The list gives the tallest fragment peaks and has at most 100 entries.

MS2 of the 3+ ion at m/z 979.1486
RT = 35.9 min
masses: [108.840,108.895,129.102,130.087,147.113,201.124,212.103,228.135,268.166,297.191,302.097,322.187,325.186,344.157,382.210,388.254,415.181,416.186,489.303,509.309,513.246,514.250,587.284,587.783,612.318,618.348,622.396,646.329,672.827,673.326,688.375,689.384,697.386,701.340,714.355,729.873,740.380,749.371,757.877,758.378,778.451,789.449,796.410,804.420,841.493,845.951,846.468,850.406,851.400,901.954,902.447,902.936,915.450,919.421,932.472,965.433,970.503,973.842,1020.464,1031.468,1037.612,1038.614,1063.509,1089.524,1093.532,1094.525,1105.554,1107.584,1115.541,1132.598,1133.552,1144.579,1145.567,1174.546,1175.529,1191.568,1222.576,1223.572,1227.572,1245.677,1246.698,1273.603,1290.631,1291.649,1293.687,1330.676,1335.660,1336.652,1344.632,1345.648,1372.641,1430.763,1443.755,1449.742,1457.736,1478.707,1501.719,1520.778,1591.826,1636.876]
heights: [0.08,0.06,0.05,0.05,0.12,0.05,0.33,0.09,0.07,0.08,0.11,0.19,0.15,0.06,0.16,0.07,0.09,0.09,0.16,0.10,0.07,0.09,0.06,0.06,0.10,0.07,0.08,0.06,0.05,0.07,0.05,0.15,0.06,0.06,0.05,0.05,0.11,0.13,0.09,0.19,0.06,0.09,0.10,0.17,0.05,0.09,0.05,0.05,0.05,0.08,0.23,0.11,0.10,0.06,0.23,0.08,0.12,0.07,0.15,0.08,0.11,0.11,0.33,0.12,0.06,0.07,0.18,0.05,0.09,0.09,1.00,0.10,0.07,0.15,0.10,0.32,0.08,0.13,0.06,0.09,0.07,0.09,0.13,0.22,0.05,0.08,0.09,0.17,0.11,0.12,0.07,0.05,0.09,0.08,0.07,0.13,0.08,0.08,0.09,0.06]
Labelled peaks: 147.113 y1; 388.254 y4; 489.303 y5; 618.348 y6; 689.384 y7; 804.420 y8; 932.472 y9; 1063.509 y10; 1191.568 y11; 1290.631 y12; 1478.707 y14; 796.410 y15++; 901.954 y17++; 919.421 b7; 1020.464 b8; 1133.552 b9; 1344.632 b11; 672.827 b11++; 1457.736 b12; 757.877 b13++; 129.102 y1-H2O; 130.087 y1-NH3; 915.450 y9-NH3; 1174.546 y11-NH3; 587.284 y11-H2O++; 587.783 y11-NH3++; 1273.603 y12-NH3; 1115.541 b9-H2O; 749.371 b13-NH3++; 1105.554 a9; 325.186 internal-IPN; 382.210 internal-PNIG; 612.318 internal-PNIGMV; 673.326 b11++ iso1
Potential peptides:
1. IFDEREETIPNIGMVQMQDAETGAIK: 99%
Modified residues: none
Theoretical neutral mass: 2934.4103 Da
Taxon: Cellulophaga lytica
Apparently also in the isolation window: GPIVAAILEKDNAVEDFR (2+), giving 268.166 b3; 322.187 y2; 509.309 b6; 622.396 b7; 850.406 y7; 965.433 y8; 1093.532 y9; 1222.576 y10; 1335.660 y11

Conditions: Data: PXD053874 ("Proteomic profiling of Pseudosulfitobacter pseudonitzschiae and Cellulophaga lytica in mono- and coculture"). The study's record names Cellulophaga lytica and Pseudosulfitobacter pseudonitzschiae. Conditions of this sample: material: cells from agar colonies; medium: RMAR agar (1.2% agar). Digestion: trypsin. Fragment spectra were generated by HCD and measured on Orbitrap Exploris 480.